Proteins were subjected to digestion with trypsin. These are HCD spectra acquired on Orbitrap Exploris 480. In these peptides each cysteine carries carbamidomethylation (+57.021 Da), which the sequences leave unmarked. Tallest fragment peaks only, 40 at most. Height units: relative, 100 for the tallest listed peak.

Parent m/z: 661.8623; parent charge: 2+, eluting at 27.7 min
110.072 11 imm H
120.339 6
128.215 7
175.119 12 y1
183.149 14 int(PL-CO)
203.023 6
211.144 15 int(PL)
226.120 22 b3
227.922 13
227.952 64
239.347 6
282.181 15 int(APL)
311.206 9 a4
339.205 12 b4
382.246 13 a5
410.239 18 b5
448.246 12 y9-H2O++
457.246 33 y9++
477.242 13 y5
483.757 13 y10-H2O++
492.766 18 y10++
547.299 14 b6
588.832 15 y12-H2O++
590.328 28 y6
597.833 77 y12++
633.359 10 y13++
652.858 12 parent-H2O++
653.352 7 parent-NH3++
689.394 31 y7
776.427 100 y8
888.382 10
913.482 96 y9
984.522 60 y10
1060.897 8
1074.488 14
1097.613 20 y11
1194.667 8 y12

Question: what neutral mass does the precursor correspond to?
1321.710 Da = 2 × (m/z − 1.00728).

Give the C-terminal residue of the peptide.
Arginine (R).

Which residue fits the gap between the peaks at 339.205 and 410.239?
The gap is 71.034, which matches alanine (A), residue mass 71.037.

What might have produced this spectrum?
{"GAPLAHSVLSSGAR": "confident, 99%"}

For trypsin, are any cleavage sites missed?
Count: 0.

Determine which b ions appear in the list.
b3, b4, b5 and b6.

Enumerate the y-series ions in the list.
y1, y5, y6, y7, y8, y9, y10, y11, y12 and y13.

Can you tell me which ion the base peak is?
m/z 776.427 = y8; the last 8 residues (SVLSSGAR), charge 1+.